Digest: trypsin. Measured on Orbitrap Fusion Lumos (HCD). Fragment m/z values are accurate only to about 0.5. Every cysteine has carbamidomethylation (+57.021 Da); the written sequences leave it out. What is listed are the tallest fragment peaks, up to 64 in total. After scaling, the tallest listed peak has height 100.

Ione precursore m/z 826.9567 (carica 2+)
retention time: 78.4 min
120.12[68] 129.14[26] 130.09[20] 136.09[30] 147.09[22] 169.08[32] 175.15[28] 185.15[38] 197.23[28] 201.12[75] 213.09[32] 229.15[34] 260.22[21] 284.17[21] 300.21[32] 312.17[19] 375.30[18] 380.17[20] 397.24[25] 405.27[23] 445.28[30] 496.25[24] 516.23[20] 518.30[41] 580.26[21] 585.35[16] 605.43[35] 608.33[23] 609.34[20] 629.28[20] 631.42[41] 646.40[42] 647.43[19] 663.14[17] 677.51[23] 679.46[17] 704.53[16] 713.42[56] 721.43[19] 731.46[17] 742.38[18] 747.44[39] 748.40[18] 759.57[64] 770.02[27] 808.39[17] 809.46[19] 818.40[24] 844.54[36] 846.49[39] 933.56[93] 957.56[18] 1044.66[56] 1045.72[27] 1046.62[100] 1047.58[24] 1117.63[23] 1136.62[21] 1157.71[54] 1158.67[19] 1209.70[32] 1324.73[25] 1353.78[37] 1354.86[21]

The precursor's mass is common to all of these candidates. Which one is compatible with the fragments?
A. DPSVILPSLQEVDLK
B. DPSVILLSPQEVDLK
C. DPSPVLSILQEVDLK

The answer is C. How many b and y ions does each candidate match? 10 for A, 8 for B and 17 for C.

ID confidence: confident
Labelled peaks:
  147.09 y1
  260.22 y2
  375.30 y3
  731.46 y6
  844.54 y7
  957.56 y8
  1044.66 y9
  1157.71 y10
  1353.78 y12
  677.51 y12^2
  213.09 b2
  300.21 b3
  397.24 b4
  496.25 b5
  609.34 b6
  809.46 b8
  129.14 y1-H2O
  585.35 y5-H2O
  713.42 y6-H2O
  380.17 b4-NH3
  185.15 a2
  1045.72 y9+i
  1158.67 y10+i
  1354.86 y12+i